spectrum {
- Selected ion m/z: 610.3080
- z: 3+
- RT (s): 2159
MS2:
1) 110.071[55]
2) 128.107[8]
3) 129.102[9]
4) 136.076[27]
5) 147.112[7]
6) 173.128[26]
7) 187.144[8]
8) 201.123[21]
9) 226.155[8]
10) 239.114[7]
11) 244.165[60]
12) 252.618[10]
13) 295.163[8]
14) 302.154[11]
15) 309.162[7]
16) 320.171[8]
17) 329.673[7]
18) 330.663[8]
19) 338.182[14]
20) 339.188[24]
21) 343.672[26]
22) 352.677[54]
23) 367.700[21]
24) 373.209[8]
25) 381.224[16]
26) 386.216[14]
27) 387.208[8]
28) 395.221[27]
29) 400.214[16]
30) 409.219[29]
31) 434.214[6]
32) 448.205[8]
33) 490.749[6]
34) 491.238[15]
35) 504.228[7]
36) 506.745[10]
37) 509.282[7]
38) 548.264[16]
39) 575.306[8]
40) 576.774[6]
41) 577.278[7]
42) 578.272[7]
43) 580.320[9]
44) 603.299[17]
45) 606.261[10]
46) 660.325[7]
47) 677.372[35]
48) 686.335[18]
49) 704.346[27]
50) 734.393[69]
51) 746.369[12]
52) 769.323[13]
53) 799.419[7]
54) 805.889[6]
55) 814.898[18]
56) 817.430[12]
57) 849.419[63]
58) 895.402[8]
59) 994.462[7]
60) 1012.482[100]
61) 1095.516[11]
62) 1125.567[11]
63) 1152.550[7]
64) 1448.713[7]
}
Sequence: VTHAGHTIYDGPAQHPK (99%)
Formula: C81H121N25O24 | Monoisotopic mass: 1827.9016 Da | Error: +0.3 ppm | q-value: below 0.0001 | Measured neutral mass: 1827.902 Da | Order not shown by the fragments: V1-T2, G5-H6
Assignments:
- 1012.482: y(9)+
- 734.393: y(7)+
- 849.419: y(8)+
- 244.165: y(2)+
- 110.071: immonium H
- 352.677: b(7)++
- 677.372: y(6)+
- 409.219: b(4)+
- 136.076: immonium Y
- 704.346: b(7)+
- 343.672: b(7)-H2O++
- 173.128: a(2)+
- 339.188: y(6)++
- 367.700: y(7)++
- 201.123: b(2)+
- 686.335: b(7)-H2O+
- 814.898: y(15)++
- 603.299: b(6)+
- 548.264: b(10)++
- 400.214: b(8)-H2O++
- 381.224: y(3)+
- 338.182: b(3)+
- 817.430: b(8)+
- 746.369: y(14)++
- 1125.567: y(10)+
- 302.154: b(6)++
- 1095.516: b(10)+
- 506.745: y(9)++
- 580.320: y(5)+
- 129.102: y(1)-H2O+
- 320.171: b(3)-H2O+
- 226.155: y(2)-H2O+
- 575.306: a(6)+
- 509.282: y(4)+
- 799.419: b(8)-H2O+
- 1152.550: b(11)+
- 577.278: b(11)++ iso1
- 239.114: internal-TH
- 147.112: y(1)+
- 576.774: b(11)++
- 490.749: b(9)++
- 434.214: internal-PAQH
- 805.889: y(15)-H2O++

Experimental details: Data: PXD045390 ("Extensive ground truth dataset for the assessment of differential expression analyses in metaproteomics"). The protein sample was treated with trypsin for digestion. The instrument was Orbitrap Exploris 480, and the fragmentation method was HCD.